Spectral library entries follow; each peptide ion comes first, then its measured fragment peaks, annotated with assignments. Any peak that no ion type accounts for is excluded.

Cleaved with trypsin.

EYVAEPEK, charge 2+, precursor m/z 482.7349
136.073	30	Y immonium
199.108	5	internal EP-CO
227.103	15	internal EP
258.146	5	y2-H2O
265.119	48	a2
293.113	13	b2
300.157	2	internal VAE
355.198	6	y3-H2O
373.207	100	y3
445.210	5	b4-H2O
502.251	20	y4
573.289	85	y5
672.356	62	y6
835.415	7	y7
Assignment confidence: very high, 99%

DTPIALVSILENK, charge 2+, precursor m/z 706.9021
147.113	12	y1
189.087	17	a2
217.082	8	b2
372.188	9	y3-H2O
390.197	11	y3
427.219	9	b4
480.246	9	b5-H2O
503.283	20	y4
703.397	46	y6
802.469	43	y7
915.552	43	y8
986.588	100	y9
1099.669	20	y10
1196.727	17	y11
Assignment confidence: very high, 99%

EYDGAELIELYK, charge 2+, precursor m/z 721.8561
102.055	10	a1
136.075	100	Y immonium
147.110	22	y1
265.119	67	a2
275.103	13	b2-H2O
310.181	22	y2
356.219	9	internal ELI
373.135	10	internal DGAE
423.264	10	y3
447.151	25	b4-H2O
552.303	26	y4
665.388	24	y5
778.472	31	y6
907.516	29	y7
978.551	15	y8
1035.566	14	y9
1150.599	44	y10
Assignment confidence: very high, 99%

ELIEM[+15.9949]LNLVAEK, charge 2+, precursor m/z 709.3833
102.055	16	a1
147.111	48	y1
215.139	100	a2
225.127	16	b2-H2O
243.134	82	b2
347.192	39	y3
446.262	20	y4
467.252	12	y8^2+
559.349	12	y5
673.394	29	y6
786.470	38	y7
869.505	20	y8-CH4SO
933.511	35	y8
998.551	44	y9-CH4SO
1062.549	62	y9
1111.632	16	y10-CH4SO
1158.594	13	y10-NH3
1175.632	20	y10
Assignment confidence: high, 90%
Runners-up: EIIEM[+15.9949]LNLVAEK [very low, 10%]

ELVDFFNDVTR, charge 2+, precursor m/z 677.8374
120.081	84	F immonium
175.119	27	y1
225.123	9	b2-H2O
243.132	34	b2
375.233	9	y3
439.220	9	b4-H2O
604.304	34	b5
751.372	59	b6
865.411	11	b7
898.443	53	y7
1013.468	100	y8
1112.540	54	y9
Assignment confidence: very high, 99%